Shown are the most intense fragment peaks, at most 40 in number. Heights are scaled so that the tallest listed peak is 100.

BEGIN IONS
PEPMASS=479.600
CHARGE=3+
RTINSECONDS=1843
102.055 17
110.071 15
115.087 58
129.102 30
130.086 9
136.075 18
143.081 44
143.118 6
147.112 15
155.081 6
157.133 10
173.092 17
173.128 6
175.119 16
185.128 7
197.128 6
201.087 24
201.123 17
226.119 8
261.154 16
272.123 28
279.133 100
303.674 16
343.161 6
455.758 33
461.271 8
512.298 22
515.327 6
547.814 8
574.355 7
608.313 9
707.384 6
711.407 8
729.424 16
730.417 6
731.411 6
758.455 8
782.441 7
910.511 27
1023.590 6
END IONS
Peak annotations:
ion	m/z
y1 +K	147.112
y2 +N	261.154
y4 +TV	461.271
y5 +I	574.355
y6 +H	711.407
y7 +A	782.441
y9 +GA	910.511
y9++	455.758
y10 +L	1023.590
y10++	512.298
y11++ +A	547.814
b2 +AA	143.081
b3 +E	272.123
b4 +A	343.161
y1-H2O	129.102
y1-NH3	130.086
a2	115.087
AL-CO internal	157.133
AE-CO internal	173.092
TV-CO internal	173.128
AL internal	185.128
AE internal	201.087
TV internal	201.123
immonium E	102.055
immonium H	110.071
Top hit: AAEAALGAAHITVNK (secure)
Monoisotopic mass: 1435.7783 Da; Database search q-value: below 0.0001; Neutral mass: 1435.778 Da

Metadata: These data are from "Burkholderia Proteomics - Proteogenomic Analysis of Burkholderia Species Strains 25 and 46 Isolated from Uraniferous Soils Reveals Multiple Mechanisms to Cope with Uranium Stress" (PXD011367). The sample was prepared from Burkholderia sp. H5.7(2011). The sample: strain: SRS-46; genome: SAMN08567954; material: cells; treatment: untreated (no uranium); dose: 0 µM uranium; time: 1 day; medium: 4 M medium with 0.04% yeast extract. Proteins were cut into peptides with trypsin. Source instrument: Q Exactive.